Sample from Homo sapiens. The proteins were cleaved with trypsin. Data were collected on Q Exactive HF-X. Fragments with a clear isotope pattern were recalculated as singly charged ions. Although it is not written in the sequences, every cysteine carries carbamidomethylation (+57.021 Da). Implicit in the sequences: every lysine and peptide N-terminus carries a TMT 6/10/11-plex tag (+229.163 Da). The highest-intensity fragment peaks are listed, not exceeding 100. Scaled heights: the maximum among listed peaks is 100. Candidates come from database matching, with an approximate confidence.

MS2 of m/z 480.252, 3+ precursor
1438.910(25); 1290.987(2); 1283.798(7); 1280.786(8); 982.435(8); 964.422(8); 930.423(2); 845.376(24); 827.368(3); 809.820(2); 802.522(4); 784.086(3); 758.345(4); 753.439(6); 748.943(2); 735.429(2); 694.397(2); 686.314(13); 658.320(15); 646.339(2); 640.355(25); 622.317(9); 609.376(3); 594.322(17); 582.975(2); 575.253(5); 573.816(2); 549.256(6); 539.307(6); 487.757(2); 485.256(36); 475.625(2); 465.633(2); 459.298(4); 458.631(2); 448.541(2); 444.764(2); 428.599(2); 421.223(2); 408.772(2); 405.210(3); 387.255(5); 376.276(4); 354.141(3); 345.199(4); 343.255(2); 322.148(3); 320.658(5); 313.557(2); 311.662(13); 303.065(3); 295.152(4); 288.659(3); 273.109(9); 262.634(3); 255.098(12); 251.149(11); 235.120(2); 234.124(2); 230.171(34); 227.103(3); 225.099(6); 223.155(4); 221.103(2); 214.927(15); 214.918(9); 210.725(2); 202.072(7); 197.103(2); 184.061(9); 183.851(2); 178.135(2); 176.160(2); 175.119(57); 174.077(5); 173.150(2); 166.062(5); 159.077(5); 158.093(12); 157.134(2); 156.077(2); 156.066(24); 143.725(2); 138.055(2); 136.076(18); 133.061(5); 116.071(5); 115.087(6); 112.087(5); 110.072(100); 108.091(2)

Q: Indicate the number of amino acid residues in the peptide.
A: 10 residues in total.

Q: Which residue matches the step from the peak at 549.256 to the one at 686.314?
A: The peaks are 137.058 apart, matching histidine (H) with residue mass 137.059.

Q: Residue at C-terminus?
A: Arginine (R)

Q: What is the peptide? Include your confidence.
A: M[+15.9949]GDHLTNLHR - 0.98

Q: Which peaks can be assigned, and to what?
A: 110.07 is imm H | 175.12 is y1 | 485.26 is b3-CH4SO | 230.17 is tag ion | 640.36 is y5 | 658.32 is a4 | 686.31 is b4 | 158.09 is y1-NH3 | 622.32 is b4-CH4SO | 549.26 is b3 | 753.44 is y6 | 539.31 is y4 | 112.09 is imm R-NH3 | 295.15 is y2-NH3 | 735.43 is y6-H2O

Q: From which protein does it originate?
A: Ferritin light chain (FTL, P02792), residues 145 to 154.

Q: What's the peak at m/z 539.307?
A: m/z 539.307 represents y4, namely the last 4 residues (NLHR), charge 1+.

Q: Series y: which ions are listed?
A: y1, y4, y5 and y6.

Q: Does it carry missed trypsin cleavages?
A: No.